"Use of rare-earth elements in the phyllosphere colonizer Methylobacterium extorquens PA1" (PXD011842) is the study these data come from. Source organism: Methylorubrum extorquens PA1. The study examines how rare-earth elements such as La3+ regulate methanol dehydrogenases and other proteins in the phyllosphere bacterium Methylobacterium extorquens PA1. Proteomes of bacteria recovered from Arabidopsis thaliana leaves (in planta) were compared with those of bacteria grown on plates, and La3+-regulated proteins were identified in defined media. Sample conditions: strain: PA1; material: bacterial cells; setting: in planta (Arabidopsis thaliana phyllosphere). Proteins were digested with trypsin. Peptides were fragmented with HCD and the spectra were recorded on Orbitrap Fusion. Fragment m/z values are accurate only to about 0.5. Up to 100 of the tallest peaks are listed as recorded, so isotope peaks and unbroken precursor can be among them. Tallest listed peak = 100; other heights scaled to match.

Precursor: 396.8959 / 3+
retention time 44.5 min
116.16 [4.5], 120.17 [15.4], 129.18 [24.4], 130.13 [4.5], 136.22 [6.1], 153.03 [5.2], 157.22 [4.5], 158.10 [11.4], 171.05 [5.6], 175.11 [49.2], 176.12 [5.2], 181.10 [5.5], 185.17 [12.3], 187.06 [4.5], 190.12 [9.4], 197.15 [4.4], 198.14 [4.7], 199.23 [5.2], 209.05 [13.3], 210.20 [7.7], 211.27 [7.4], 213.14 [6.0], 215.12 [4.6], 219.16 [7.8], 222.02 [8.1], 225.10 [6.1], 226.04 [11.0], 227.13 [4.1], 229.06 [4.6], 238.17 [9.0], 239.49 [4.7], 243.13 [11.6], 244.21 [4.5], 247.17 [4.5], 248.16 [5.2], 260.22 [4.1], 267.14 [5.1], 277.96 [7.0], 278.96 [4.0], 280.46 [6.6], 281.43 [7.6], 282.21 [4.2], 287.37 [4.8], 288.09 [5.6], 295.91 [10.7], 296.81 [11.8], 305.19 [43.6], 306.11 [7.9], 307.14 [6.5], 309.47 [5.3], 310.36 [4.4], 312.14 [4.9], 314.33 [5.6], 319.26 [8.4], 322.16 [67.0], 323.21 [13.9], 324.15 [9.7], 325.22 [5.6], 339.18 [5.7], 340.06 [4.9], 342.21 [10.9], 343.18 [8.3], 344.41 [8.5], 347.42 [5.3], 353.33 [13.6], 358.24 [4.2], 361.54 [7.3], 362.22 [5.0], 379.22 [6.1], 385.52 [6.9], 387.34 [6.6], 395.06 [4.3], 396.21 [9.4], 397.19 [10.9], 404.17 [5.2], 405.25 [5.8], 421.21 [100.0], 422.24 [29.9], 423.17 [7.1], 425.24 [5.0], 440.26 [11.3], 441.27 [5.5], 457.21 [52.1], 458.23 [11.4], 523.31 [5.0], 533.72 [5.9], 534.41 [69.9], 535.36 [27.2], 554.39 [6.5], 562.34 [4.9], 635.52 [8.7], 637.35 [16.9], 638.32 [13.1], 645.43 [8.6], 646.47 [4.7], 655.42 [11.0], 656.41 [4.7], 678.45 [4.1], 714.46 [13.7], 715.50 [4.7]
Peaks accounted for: y1 +R = 175.11, y2 +F = 322.16, y3 +V = 421.21, y4 +L = 534.41, y5 +T = 635.52, b2 +NK = 243.13, b3 +V = 342.21, b4 +D = 457.21, b6 +PT = 655.42, y1-NH3 = 158.10, y2-NH3 = 305.19, y6-H2O = 714.46, b6-H2O = 637.35, b6-H2O++ = 319.26, a2 = 215.12, immonium F = 120.17, y3 iso1 = 422.24, b4 iso1 = 458.23, y4 iso1 = 535.36, b6 iso1 = 656.41, y6-H2O iso1 = 715.50
Candidate: NKVDPTLVFR (99%)
Error: -0.3 ppm | Backbone bonds with an ion: 8 of 9 | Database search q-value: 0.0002 | Taxon: Methylorubrum extorquens | Residues whose order the peaks leave open: N1-K2